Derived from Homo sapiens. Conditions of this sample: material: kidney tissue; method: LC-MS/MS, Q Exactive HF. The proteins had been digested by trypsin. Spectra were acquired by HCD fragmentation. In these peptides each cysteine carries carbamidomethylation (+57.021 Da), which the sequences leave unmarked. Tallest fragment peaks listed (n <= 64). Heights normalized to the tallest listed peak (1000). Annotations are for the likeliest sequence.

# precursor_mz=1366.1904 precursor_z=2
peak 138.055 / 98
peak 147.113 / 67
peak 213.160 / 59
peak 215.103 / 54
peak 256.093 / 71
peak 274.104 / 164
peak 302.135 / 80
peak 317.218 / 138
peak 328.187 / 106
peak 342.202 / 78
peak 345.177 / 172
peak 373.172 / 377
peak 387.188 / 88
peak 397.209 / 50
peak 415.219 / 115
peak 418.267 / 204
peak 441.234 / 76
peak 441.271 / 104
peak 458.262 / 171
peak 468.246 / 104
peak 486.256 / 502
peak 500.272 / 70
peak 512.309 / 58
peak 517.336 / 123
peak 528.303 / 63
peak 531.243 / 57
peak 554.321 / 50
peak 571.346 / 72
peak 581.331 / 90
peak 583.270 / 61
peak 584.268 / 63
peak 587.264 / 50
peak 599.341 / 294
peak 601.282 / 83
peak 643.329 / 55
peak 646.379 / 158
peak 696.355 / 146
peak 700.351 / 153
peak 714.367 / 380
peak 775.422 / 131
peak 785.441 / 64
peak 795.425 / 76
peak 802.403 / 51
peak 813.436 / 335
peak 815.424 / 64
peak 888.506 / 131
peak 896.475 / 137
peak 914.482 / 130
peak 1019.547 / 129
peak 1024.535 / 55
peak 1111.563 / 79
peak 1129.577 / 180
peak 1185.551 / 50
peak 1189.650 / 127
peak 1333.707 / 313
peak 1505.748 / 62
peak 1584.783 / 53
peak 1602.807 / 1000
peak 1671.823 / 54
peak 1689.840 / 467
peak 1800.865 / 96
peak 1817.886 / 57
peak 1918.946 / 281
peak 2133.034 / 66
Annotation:
1602.807	y16
486.256	b5
1689.840	y17
714.367	b7
373.172	b4
813.436	b8
1333.707	y13
599.341	b6
1918.946	y19
418.267	y4
1129.577	b11
345.177	a4
458.262	a5
274.104	b3
646.379	y6
696.355	b7-H2O
317.218	y3
896.475	b9-H2O
888.506	y8
775.422	y7
914.482	b9
1019.547	y9
1189.650	y11
517.336	y5
415.219	internal SDVL
328.187	internal DVL
441.271	internal DVLL
468.246	b5-H2O
1800.865	y18-NH3
581.331	b6-H2O
387.188	internal EVTG
302.135	internal SDV
1111.563	b11-H2O
342.202	internal LLD
795.425	b8-H2O
571.346	a6
256.093	b3-H2O
147.113	y1
2133.034	y21
785.441	a8
1505.748	y15
213.160	internal VL
1817.886	y18
1024.535	b10-H2O
215.103	internal DV
1671.823	y17-H2O
1584.783	y16-H2O
Sequences that fit:
* ASDVLLDVTQSPGDGSGLMLEEVTGLK [99%]
Modified residues: none
Elemental formula: C116H195N29O44S
Calculated mass: 2730.3633 Da
Mass error: +1.1 ppm
Intensity explained: 87%
Precursor neutral mass: 2730.366 Da
Order taken from the database: A1-D3, G13-D14, G15-S16, G17-L18, G25-L26